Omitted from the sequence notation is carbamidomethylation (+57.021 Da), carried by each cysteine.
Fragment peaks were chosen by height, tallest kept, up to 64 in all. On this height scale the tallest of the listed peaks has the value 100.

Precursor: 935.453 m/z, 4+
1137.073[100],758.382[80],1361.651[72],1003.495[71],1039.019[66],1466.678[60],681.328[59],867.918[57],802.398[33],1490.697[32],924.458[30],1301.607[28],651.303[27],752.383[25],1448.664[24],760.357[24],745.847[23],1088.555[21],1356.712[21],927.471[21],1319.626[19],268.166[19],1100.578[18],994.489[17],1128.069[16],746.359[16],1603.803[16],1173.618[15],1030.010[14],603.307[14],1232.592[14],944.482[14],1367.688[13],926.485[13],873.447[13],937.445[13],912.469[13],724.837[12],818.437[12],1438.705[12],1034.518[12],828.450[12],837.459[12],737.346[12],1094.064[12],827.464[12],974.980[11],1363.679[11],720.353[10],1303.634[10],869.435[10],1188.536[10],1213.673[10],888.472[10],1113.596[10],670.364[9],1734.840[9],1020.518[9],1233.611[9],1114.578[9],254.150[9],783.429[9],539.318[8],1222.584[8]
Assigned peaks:
- 1137.073: y21++
- 758.382: y21+++
- 1361.651: y12
- 1003.495: y18++
- 1039.019: y19++
- 1466.678: b13
- 681.328: y12++
- 867.918: y15++
- 802.398: y14++
- 1490.697: y13
- 924.458: y16++
- 1301.607: b12-H2O
- 651.303: b12-H2O++
- 1448.664: b13-H2O
- 745.847: y13++
- 1088.555: y20++
- 1319.626: b12
- 268.166: int. PVA
- 994.489: y18-H2O++
- 1128.069: y21-H2O++
- 1603.803: y14
- 1030.010: y19-H2O++
- 603.307: y5
- 1232.592: b11
- 937.445: b18-H2O++
- 724.837: b13-H2O++
- 818.437: y7
- 1034.518: y9
- 737.346: y13-NH3++
- 974.980: y17++
- 1303.634: y24++
- 869.435: y24+++
- 1734.840: y15
- 539.318: int. PVAGTL
Best match: LMDYGFHAPTVSFPVAGTLMIEPTESESKAELDR (strong, 90%)
Monoisotopic mass: 3737.7957 Da; Bonds covered: 16 of 33; Organism: Myxococcus xanthus

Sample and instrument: Origin (species): Myxococcus xanthus DK 1622. Cells grown exponentially in 1% CTT broth; whole-cell SLS lysis, trypsin digest and DIA, or biotin labelling, streptavidin pull-down and on-bead digest with DDA; nanoLC C18, Orbitrap Exploris 480, HCD. Recorded for this sample: strain: DK1622 background; material: cells. The digest was prepared with trypsin. Instrument = Orbitrap Exploris 480; fragmentation = HCD.